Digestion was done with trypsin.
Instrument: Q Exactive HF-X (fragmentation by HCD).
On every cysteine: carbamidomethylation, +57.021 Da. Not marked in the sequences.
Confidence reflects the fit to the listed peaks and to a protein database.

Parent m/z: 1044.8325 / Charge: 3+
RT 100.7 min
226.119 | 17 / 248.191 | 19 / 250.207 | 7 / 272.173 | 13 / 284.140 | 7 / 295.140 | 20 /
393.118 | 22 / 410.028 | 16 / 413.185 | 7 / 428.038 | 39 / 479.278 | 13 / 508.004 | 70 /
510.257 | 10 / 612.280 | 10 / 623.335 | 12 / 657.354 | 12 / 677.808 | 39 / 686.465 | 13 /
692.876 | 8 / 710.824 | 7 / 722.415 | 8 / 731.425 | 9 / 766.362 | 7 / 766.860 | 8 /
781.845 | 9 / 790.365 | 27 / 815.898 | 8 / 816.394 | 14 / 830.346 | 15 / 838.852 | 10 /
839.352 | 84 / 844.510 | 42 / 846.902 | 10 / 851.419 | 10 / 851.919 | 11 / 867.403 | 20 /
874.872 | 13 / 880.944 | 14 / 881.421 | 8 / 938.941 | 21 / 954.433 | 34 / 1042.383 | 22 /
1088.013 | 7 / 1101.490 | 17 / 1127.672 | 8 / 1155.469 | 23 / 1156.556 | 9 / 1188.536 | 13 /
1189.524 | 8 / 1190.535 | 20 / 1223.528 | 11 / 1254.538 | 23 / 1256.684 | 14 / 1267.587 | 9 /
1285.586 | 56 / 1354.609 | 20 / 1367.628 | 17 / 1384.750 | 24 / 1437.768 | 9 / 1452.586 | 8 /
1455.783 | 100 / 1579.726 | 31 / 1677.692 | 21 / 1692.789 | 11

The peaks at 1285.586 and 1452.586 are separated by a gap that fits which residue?
Delta = 167.000; match: serine (S) with phosphorylation (residue mass 166.998).

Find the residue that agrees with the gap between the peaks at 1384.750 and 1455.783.
The match is alanine (A): gap 71.033, residue mass 71.037.

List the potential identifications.
  K(+4)PSLVSDLPWEGAAPQS(ph)PSFSGSEDSGSPK(+4) | confident

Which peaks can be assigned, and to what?
248.191 y2, 479.278 y5, 867.403 y9, 954.433 y10, 1188.536 y12, 1285.586 y13, 1452.586 y14, 1677.692 y16, 839.352 y16++, 874.872 y17++, 731.425 b7, 844.510 b8, 1256.684 b11, 657.354 b12++, 1384.750 b13, 692.876 b13++, 1455.783 b14, 1267.587 y13-H2O, 1354.609 y14-H3PO4, 677.808 y14-H3PO4++, 1579.726 y16-H3PO4, 790.365 y16-H3PO4++, 830.346 y16-H2O++, 1437.768 b14-H2O, 226.119 int PQ, 284.140 int PW, 393.118 int PQS(ph), 413.185 int PWE, 612.280 int PWEGAA

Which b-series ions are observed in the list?
b7, b8, b11, b12, b13 and b14.

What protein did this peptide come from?
Beta-2-syntrophin (SNTB2, Q13425), residues 206 to 235.